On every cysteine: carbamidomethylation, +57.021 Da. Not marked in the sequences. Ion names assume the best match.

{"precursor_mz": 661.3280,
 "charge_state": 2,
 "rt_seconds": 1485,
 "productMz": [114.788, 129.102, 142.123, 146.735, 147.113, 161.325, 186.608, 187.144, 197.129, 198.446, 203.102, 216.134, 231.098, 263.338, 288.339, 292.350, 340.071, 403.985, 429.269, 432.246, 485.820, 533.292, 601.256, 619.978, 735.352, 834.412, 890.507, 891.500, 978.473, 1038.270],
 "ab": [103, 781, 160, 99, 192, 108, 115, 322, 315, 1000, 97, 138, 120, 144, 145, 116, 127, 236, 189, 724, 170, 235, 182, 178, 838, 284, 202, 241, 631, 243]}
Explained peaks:
  129.102 y1-H2O
  147.113 y1
  187.144 a2
  197.129 b2-H2O
  203.102 int TE-CO
  231.098 int TE
  432.246 y4
  533.292 y5
  735.352 y7
  834.412 y8
  978.473 y10
Proposed peptide: LTEGSVSDTPSTK, probability 99%
Formula: C54H92N14O24; Calculated monoisotopic mass: 1320.6409 Da; Error: +0.4 ppm; Bond coverage: 6 of 12; Neutral mass: 1320.641 Da; Residues whose order the peaks leave open: L1-E3, G4-S5, S7-D8, P10-T12

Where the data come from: Source organism: Schistosoma mansoni. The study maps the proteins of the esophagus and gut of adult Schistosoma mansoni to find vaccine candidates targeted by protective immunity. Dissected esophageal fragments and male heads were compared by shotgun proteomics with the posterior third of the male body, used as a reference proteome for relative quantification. Sample conditions: material: esophageal fragment; time: adult, 45 days after mouse infection. Protein cleavage by trypsin.